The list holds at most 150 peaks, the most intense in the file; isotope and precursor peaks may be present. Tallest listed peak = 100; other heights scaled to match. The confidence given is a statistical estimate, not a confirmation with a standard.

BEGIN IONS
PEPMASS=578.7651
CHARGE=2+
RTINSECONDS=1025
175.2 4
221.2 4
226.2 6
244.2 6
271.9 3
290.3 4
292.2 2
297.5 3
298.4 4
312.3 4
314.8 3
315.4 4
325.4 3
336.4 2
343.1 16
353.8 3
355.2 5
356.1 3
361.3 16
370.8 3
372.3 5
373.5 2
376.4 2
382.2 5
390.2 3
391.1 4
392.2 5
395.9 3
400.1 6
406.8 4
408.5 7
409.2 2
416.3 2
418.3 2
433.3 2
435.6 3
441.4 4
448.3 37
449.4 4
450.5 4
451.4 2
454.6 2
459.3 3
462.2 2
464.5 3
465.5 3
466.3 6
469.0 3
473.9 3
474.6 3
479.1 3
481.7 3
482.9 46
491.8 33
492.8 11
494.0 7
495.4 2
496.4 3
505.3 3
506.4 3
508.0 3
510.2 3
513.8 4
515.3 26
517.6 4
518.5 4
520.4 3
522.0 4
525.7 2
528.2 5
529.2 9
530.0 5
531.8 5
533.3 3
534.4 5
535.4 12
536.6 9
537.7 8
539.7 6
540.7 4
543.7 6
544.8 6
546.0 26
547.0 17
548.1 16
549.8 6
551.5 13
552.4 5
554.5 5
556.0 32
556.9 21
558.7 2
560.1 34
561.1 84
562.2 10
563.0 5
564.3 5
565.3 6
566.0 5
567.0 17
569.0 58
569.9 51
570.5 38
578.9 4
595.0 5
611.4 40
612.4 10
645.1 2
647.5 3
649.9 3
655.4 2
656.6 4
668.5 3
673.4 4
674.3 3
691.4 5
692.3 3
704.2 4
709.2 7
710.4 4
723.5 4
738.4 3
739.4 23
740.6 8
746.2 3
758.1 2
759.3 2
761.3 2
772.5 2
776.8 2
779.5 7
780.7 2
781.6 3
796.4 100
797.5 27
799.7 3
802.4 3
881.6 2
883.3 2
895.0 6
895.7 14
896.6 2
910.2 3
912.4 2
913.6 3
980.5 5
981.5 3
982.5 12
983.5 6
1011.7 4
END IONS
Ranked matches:
1) SSSVGQYSADR | confident, 99%
Formula: C46H73N15O20 | Calculated mass: 1155.5156 Da | Precursor mass error: +0.0 ppm | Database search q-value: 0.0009 | Neutral mass: 1155.516 Da
Interpreted peaks: y4 at 448.3; y5 at 611.4; y6 at 739.4; y7 at 796.4; y9(2+) at 491.8; y10(2+) at 535.4; b5 at 418.3; b3-H2O at 244.2; b6-NH3 at 529.2; b7-H2O at 691.4; b4-H2O or y3-H2O at 343.1; b4 or y3 at 361.3; y9 or b10 at 982.5; y4+i at 449.4; y5+i at 612.4; y6+i at 740.6; y7+i at 797.5

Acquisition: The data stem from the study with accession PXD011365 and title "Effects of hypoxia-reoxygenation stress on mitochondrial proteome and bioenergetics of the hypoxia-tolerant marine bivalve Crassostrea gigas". The sample derives from Magallana gigas. Sample details: material: gill mitochondria. The proteins were cleaved with trypsin. Ions fragmented via CID. The fragment scans are low resolution (about ±0.5 m/z).